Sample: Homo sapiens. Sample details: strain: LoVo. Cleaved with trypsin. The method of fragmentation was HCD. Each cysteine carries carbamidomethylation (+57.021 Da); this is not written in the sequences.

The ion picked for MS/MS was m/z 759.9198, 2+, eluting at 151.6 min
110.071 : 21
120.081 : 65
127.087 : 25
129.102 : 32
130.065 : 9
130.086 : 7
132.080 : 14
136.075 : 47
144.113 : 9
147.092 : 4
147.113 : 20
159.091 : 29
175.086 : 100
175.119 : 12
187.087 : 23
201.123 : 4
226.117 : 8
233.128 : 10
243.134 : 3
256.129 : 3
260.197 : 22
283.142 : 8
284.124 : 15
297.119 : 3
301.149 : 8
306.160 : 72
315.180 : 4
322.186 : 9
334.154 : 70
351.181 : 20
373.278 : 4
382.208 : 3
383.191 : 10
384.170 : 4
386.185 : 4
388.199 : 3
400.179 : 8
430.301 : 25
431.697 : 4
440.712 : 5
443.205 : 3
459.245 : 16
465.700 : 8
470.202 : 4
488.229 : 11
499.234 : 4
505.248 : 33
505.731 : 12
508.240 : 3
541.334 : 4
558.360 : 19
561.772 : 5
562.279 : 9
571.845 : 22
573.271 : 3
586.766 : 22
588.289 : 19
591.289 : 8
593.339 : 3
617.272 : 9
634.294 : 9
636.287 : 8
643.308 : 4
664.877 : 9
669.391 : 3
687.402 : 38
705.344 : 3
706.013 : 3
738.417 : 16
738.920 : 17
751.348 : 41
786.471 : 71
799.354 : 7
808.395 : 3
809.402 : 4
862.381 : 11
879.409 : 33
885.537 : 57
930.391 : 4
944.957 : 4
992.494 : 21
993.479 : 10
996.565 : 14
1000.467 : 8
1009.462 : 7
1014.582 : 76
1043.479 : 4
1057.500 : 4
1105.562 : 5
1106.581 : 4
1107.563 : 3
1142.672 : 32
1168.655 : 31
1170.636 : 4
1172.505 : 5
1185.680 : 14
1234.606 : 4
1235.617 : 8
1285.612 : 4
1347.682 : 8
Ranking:
1) FWK[Carbamyl]EVVEQGLLK | possible
2) [Carbamyl]-FWKEVVEQGLLK | possible
The site of the modification is ambiguous.
From protein: Myb-binding protein 1A (MYBBP1A, Q9BQG0)
Location: 284-295
Measured neutral mass: 1517.825 Da
Interpreted peaks (top candidate): y9 (1014.582), a2 (306.160), y7 (786.471), b2 (334.154), imm(F) (120.081), y8 (885.537), y6 (687.402), y1-H2O (129.102), y10-NH3 (1168.655), imm(W) (159.091), y4 (430.301), y2 (260.197), y1 (147.113), y5 (558.360), y10 (1185.680), y9-H2O (996.565), b3-NH3 (488.229), b4-NH3 (617.272), b4 (634.294), K[Carbamyl]E internal (301.149), K[Carbamyl]E-H2O internal (283.142), y1-NH3 (130.086), y5-NH3 (541.334), y3 (373.278), y6-H2O (669.391), y10 2+ (593.339)
Probable co-eluting peptide: YPQCLHMLELLQYEHFR [z=3] - y1 (175.119), y2 (322.186), y3 (459.245), y4 (588.289), y5 (751.348), b6 (799.354), y6 (879.409), b7 (930.391), y7 (992.494), b8 (1043.479), b10 (1285.612)